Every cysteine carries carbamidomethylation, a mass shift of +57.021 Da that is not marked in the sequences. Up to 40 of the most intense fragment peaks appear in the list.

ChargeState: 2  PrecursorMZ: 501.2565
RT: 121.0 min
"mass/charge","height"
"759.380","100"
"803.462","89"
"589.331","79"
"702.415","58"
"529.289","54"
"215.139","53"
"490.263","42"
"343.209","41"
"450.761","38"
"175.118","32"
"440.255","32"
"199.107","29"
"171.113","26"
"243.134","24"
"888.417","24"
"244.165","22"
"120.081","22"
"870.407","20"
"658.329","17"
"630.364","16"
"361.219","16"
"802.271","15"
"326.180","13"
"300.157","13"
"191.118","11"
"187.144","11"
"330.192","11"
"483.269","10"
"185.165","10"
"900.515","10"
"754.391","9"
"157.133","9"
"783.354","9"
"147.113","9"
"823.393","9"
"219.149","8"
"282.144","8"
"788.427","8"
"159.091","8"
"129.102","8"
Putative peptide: LETEWPAR (near certain)
Elemental formula: C45H68N12O14 | Theoretical neutral mass: 1000.4978 Da | Precursor error: +0.7 ppm | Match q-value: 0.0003 | Source protein: Uncharacterized protein (Rv0613c, I6Y897) | Location: 47-54 | Species: Mycobacterium tuberculosis | Measured neutral mass: 1000.498 Da | Residues the ladder does not order: P6-A7
Assignments: y1 = 175.12; y3 = 343.21; y4 = 529.29; y5 = 658.33; y6 = 759.38; y7 = 888.42; b2 = 243.13; y3-NH3 = 326.18; y7-H2O = 870.41; a2 = 215.14; Imm-W = 159.09

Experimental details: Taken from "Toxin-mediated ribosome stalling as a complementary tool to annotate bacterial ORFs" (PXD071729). organism=Mycobacterium tuberculosis H37Rv. The protease used was trypsin. The instrument in this experiment was Orbitrap Eclipse.